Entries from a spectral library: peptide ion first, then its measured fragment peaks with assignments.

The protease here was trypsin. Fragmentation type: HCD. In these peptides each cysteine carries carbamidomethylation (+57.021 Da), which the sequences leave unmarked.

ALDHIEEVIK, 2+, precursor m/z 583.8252
143.117 3
147.113 80 y1
157.134 67 a2
159.112 5
169.178 4
171.113 9
175.120 5
185.129 25 b2
185.164 4
196.071 3
201.122 5
215.141 4
222.517 3
223.155 6 internal HI-28
225.098 9 internal DH-28
235.084 4
242.150 29
242.185 5 y2-18
243.095 20
251.150 5 internal HI
253.093 34 internal DH
260.196 41 y2
300.157 7 b3
313.223 6
330.127 9
342.162 17
359.265 7 y3
366.178 21 internal LDH
372.177 6 internal IEE
409.220 39 a4
411.192 4
413.204 7
427.178 30
434.253 38 y7^2
437.213 48 b4
471.249 5 internal IEEV
488.309 15 y4
491.762 33 y8^2
495.228 6
504.291 5
522.304 17 a5
548.305 7 y9^2
550.300 43 b5
574.818 8 parent-18^2
608.305 11
617.352 31 y5
624.262 26
679.346 20 b6
723.330 36
730.429 51 y6
768.971 5
780.397 7
794.388 19
808.383 100 b7
836.405 7
837.431 7
867.496 19 y7
879.457 8 a8
880.457 10
907.450 68 b8
980.490 6
982.517 34 y8
1020.544 6 b9
1051.558 8
Chance of being right: 99%

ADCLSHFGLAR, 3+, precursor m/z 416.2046
141.066 51
158.092 8 y1-17
159.076 26 a2
175.119 53 y1
185.165 4
186.087 13
187.071 17 b2
197.103 9 internal SH-28
197.128 28
201.123 8 internal LS
202.108 12
215.139 41
216.122 8
219.080 6
225.098 26 internal SH
225.122 16
229.129 10 y2-17
243.134 7
245.642 36
246.127 45 internal CL-28
246.155 16 y2
257.139 6
274.122 9 internal CL
276.065 26 internal DC
277.162 6
288.202 13
298.140 8
299.171 8
326.172 8
338.182 7 internal LSH
343.143 6 internal CLS-18
347.102 6 b3
350.697 36 y6^2
359.240 7 y3
361.155 8 internal CLS
372.166 7 internal SHF
393.225 21
394.214 28 y7^2
395.210 6
399.215 11
401.287 18
439.231 10
450.753 13 y8^2
490.276 76
513.322 6
522.262 10 y9-17^2
530.770 19 y9^2
546.306 6 y5-17
547.304 8
563.329 100 y5
570.343 12
579.280 8 y10-18^2
586.289 23
586.379 16
587.373 44
588.284 14 y10^2
591.324 22
700.385 40 y6
701.327 27
718.369 7
769.414 7 y7-18
787.419 86 y7
900.503 15 y8
901.518 11
Chance of being right: 99%